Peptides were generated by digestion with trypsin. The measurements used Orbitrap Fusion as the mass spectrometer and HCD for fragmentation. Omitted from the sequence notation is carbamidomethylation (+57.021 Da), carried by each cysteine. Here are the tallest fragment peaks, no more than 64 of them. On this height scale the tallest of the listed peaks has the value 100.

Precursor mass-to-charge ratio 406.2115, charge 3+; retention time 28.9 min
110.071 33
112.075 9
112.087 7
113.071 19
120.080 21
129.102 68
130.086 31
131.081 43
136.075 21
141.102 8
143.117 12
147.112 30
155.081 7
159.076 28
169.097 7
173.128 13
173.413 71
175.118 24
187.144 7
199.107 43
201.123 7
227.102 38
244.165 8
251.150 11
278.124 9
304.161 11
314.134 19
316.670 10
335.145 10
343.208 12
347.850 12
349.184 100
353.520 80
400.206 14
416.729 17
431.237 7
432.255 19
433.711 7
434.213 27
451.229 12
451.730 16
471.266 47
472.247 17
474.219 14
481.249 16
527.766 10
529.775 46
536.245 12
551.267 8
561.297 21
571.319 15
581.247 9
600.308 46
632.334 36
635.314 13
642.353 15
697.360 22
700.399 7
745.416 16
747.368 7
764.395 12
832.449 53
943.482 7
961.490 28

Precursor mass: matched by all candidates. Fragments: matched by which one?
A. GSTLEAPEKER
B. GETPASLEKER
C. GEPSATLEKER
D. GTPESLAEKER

D: GTPESLAEKER.

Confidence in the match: near certain, 99%
Peaks accounted for: y1 175.12 | y2 304.16 | y3 432.26 | y4 561.30 | y5 632.33 | y5^2+ 316.67 | y6 745.42 | y7 832.45 | y7^2+ 416.73 | y8 961.49 | y8^2+ 481.25 | y9^2+ 529.78 | y9^3+ 353.52 | b2 159.08 | y8-H2O 943.48 | y8-H2O^2+ 472.25 | a2 131.08 | parent-H2O^3+ 400.21 | int PES 314.13 | imm R-NH3 112.09